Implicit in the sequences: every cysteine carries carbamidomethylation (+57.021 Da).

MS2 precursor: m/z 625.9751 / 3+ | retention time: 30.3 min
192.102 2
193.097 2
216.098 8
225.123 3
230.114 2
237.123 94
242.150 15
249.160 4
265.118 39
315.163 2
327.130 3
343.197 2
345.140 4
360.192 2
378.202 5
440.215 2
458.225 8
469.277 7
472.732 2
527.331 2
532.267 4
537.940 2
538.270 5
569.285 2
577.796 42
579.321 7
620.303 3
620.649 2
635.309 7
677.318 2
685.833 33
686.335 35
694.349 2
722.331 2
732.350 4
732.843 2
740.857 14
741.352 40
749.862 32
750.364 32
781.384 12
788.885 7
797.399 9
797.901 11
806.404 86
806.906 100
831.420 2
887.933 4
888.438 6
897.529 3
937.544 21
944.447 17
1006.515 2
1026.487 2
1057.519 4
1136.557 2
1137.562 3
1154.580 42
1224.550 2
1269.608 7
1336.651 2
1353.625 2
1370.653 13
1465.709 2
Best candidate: TYLQTDPLYSDRFEK [0.99]
PTMs: none
Precursor mass error: -0.8 ppm
Backbone bonds with an ion: 11 of 14
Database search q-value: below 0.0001
Precursor neutral mass: 1874.903 Da
Peak annotations:
y_4	579.321
y_5	694.349
y_6	781.384
y_7	944.447
y_7^2	472.732
y_8	1057.519
y_9	1154.580
y_9^2	577.796
y_10	1269.608
y_10^2	635.309
y_11	1370.653
y_11^2	685.833
y_12^2	749.862
y_13^2	806.404
y_13^3	537.940
y_14^2	887.933
b_2	265.118
b_3	378.202
b_6	722.331
y_5-17	677.318
y_9-17	1137.562
y_9-17^2	569.285
y_11-17	1353.625
y_12-18^2	740.857
y_12-17^2	741.352
y_13-18^2	797.399
y_13-17^2	797.901
b_3-18	360.192
a_2	237.123
precursor-17^3	620.303
int QT	230.114
int LQ	242.150
int QTD-18	327.130
int LQT	343.197
int QTD	345.140
int LQTD	458.225
y_11^2 M+1	686.335
y_12^2 M+1	750.364
y_13^2 M+1	806.906
y_14^2 M+1	888.438

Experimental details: Source organism: Ferrimicrobium acidiphilum DSM 19497. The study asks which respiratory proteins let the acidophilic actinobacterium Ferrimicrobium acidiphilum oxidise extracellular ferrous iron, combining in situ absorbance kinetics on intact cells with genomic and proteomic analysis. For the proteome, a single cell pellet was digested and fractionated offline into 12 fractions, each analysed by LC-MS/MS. Experimental condition: strain: DSM 19497; material: cells. The proteins had been digested by trypsin. MS2 spectra: HCD, acquired on Orbitrap Fusion.